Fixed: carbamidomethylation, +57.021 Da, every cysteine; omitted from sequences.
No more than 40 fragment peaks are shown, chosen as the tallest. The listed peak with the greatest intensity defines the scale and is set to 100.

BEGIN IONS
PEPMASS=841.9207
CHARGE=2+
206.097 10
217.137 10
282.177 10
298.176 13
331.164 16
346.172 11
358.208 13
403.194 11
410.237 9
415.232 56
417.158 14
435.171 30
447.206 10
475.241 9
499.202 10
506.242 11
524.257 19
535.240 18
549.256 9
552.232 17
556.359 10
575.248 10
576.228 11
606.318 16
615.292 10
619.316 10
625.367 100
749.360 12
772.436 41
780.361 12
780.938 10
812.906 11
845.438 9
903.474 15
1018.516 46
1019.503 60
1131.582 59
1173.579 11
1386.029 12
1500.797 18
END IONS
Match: FMSSVIDMFPIGPNK
Confidence in the match: near certain
Formula: C77H119N17O21S2
Calculated mass: 1681.8208 Da
Explained intensity: 47%
Bonds covered: 7 of 14
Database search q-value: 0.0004
From protein: Collagen alpha-5(VI) chain (Col6a5, A6H584)
Species: Mus musculus
Stretches of unproven order: F1-V5, P10-I11, P13-K15
Peak labels: y3 = 358.208, y4 = 415.232, b4-18 = 435.171, y6 = 625.367, y7 = 772.436, b7 = 780.361, y8 = 903.474, y9 = 1018.516, y10 = 1131.582

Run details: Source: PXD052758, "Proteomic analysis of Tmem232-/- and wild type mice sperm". Material from Mus musculus was analysed. Conditions of this sample: material: sperm from caudal epididymis; time: 8 weeks old; multiplexed genotypes: Tmem232 knockout and wild type. Digestion was done with trypsin. The instrument was timsTOF Pro. Fragment peaks have been charge-reduced to 1+ wherever their charge could be determined.